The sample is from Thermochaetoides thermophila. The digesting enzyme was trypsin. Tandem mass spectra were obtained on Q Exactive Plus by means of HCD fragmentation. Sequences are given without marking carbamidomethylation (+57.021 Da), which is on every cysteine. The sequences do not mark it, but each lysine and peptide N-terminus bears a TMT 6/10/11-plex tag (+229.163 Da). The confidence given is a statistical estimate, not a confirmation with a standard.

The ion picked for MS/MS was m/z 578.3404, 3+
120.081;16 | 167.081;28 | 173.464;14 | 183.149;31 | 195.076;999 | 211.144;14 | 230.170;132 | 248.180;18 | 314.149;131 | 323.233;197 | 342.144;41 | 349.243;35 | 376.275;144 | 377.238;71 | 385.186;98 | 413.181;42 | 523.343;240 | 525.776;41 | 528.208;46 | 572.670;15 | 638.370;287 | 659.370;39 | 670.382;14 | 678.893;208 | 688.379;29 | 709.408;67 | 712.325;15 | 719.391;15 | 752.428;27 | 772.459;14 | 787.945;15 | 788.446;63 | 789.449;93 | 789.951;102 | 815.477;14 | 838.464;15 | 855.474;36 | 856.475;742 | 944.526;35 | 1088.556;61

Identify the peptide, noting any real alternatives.
FPGQLNSDLRK
How sure: secure, 99%

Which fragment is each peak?
120.081: immonium F
230.170: cleaved tag
323.233: y3++
349.243: a1+
376.275: y1+
377.238: b1+
572.670: precursor-NH3+++
659.370: b4+
678.893: y10++
772.459: b5+
944.526: y6-NH3+
1088.556: b8+

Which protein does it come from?
Tubulin beta chain (CTHT_0041050, G0SA54, Chaetomium thermophilum), residues 242 to 252.

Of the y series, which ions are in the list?
y1, y3 and y10.

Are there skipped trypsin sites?
1 altogether: after R10.

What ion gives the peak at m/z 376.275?
The ion observed at m/z 376.275 is y1+. It represents the last residue (K), charge 1+.